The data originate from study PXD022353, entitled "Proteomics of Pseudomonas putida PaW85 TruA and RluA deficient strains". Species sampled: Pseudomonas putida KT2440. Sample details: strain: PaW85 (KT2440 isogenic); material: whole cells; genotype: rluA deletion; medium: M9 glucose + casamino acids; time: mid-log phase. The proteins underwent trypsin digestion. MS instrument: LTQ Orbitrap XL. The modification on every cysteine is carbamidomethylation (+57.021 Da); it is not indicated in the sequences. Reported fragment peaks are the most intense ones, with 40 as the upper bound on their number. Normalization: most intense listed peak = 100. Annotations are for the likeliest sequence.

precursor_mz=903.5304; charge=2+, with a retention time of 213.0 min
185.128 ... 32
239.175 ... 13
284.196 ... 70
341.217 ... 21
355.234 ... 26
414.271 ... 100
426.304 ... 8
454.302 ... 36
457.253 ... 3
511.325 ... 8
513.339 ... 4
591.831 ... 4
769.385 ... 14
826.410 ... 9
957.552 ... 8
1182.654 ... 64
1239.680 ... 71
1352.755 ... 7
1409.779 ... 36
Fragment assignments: 414.271 [y4]; 513.339 [y5 +V]; 1182.654 [y12]; 591.831 [y12 2+]; 1239.680 [y13 +G]; 1352.755 [y14 +L]; 1409.779 [y15 +G]; 185.128 [b2 +LA]; 284.196 [b3 +V]; 454.302 [b5 +IG]; 426.304 [a5]; 341.217 [int. AVIG]
Potential peptides:
1. LAVIGLGPGAAELMVPAVK, 99%
Mods: none; Formula: C83H144N20O22S; Precursor error: -1.2 ppm; Matched intensity: 85%; Bond coverage: 8 of 18; From protein: Precorrin-3B C17-methyltransferase (cobJ, Q88DJ9); Protein's organism: Pseudomonas putida